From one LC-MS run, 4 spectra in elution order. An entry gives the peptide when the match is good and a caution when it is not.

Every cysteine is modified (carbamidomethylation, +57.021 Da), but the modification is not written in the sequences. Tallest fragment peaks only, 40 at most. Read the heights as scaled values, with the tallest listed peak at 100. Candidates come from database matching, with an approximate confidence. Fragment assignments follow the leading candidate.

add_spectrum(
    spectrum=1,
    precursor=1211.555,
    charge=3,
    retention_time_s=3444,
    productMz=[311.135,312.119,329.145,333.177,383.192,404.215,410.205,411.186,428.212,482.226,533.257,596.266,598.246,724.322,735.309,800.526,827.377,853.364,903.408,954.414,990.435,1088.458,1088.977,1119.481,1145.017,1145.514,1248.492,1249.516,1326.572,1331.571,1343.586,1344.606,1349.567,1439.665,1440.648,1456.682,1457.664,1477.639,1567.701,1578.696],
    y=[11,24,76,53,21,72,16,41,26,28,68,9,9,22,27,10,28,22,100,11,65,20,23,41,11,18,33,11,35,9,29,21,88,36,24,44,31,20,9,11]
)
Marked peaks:
m/z 333.18: y3
m/z 404.22: y4
m/z 533.26: y5
m/z 735.31: y7
m/z 903.41: y9
m/z 990.44: y10
m/z 1119.48: y11
m/z 1349.57: y13
m/z 1477.64: y14
m/z 1578.70: y15
m/z 1088.98: y21++
m/z 1145.51: y22++
m/z 1331.57: y25++
m/z 1567.70: y29++
m/z 329.15: b3
m/z 428.21: b4
m/z 1343.59: b12
m/z 1456.68: b13
m/z 311.14: b3-H2O
m/z 312.12: b3-NH3
m/z 410.21: b4-H2O
m/z 411.19: b4-NH3
m/z 482.23: b5-NH3
m/z 596.27: b6-NH3
m/z 724.32: b7-NH3
m/z 853.36: b8-NH3
m/z 954.41: b9-NH3
m/z 1326.57: b12-NH3
m/z 1439.67: b13-NH3
m/z 1440.65: b27-H2O++
Rank 1: QAEVANQETKEDLPAEN[+0.9840]GETKTEESPASDEAGEK
Reliability: 50%
Alternative assignments: QAEVANQETKEDLPAENGETKTEESPASDEAGEK as its M+1 isotope, 20%; QAEVAN[+0.9840]QETKEDLPAENGETKTEESPASDEAGEK, 10%; QAEVANQ[+0.9840]ETKEDLPAENGETKTEESPASDEAGEK, 5%

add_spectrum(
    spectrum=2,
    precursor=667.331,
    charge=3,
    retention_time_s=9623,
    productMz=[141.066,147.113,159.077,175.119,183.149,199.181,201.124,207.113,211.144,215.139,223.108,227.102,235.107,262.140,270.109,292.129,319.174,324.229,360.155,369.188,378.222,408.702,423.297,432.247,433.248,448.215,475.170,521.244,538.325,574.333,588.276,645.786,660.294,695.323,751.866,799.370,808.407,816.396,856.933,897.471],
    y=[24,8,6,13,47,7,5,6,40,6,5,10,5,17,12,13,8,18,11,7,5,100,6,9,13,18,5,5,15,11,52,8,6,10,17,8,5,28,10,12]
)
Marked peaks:
m/z 175.12: y1
m/z 319.17: y3
m/z 448.22: y4
m/z 816.40: y7
m/z 408.70: y7++
m/z 588.28: y10++
m/z 645.79: y11++
m/z 695.32: y12++
m/z 751.87: y13++
m/z 808.41: y14++
m/z 856.93: y15++
m/z 159.08: b2
m/z 799.37: y7-NH3
m/z 141.07: b2-H2O
m/z 270.11: b3-H2O
m/z 183.15: internal PI-CO
m/z 211.14: internal PI
m/z 227.10: internal EP
m/z 324.23: internal PII
m/z 360.16: internal DPF
m/z 369.19: internal DPR
m/z 423.30: internal PIIV
m/z 538.33: internal PIIVD
Rank 1: GTEPIIVDPFDPRDEGSR
Reliability: 99%

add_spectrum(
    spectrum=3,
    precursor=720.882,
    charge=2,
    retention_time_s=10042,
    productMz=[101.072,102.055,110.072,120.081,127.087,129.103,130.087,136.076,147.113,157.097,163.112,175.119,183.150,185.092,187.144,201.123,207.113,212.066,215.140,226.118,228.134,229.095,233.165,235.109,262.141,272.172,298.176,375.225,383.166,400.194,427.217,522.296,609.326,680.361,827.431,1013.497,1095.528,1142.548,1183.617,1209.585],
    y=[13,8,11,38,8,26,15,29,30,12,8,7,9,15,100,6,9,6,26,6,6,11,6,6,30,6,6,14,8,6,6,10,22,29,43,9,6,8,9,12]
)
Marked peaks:
m/z 147.11: y1
m/z 262.14: y2
m/z 375.23: y3
m/z 522.30: y4
m/z 609.33: y5
m/z 680.36: y6
m/z 827.43: y7
m/z 1183.62: y10
m/z 129.10: y1-H2O
m/z 130.09: y1-NH3
m/z 120.08: immonium F
Rank 1: [+43.0058]-TLNNKFASFIDK
Reliability: 98%

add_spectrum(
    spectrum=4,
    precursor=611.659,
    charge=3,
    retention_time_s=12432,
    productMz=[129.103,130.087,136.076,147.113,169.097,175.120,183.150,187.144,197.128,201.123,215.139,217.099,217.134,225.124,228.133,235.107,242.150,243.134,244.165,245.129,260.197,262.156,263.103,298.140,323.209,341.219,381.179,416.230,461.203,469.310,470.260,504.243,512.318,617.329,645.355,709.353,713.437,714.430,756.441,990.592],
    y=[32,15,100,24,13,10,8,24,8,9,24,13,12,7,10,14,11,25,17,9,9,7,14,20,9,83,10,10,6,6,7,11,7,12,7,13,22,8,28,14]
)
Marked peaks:
m/z 147.11: y1
m/z 244.17: y2
m/z 341.22: y3
m/z 512.32: y4
m/z 756.44: y6
m/z 243.13: b2
m/z 470.26: b4
m/z 617.33: b5
m/z 129.10: y1-H2O
m/z 130.09: y1-NH3
m/z 323.21: y3-H2O
m/z 225.12: b2-H2O
m/z 215.14: a2
m/z 169.10: internal PA
m/z 217.13: internal FP-CO
m/z 228.13: internal IN
m/z 245.13: internal FP
m/z 298.14: internal PAE
m/z 416.23: internal PFK[+43.0058]
m/z 461.20: internal PAEY
m/z 504.24: internal EINF
m/z 136.08: immonium Y
Rank 1: IEINFPAEYPFK[+43.0058]PPK
Reliability: 95%

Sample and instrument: Organism of origin: Homo sapiens. Protein digestion was performed with trypsin. Fragmentation type: HCD.